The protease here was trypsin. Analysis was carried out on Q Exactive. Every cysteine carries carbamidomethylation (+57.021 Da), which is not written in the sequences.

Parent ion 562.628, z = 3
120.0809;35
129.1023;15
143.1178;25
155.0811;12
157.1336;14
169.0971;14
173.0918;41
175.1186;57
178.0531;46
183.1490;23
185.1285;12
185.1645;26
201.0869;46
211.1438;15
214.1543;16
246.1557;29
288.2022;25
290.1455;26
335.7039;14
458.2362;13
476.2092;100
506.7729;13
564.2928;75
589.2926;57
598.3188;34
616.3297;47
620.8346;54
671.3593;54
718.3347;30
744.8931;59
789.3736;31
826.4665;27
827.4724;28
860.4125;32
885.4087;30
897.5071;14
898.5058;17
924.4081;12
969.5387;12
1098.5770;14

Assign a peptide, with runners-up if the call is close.
KAESVTPLAAELGEDR
Conf.: high, 99%

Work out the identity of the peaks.
y1 175.1186; y2 290.1455; y4 476.2092; y5 589.2926; b6-H2O 598.3188; b6 616.3297; y6 718.3347; y7 789.3736; b8 826.4665; b8 M+1 827.4724; y8 860.4125; b9 897.5071

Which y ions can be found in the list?
y1, y2, y4, y5, y6, y7 and y8.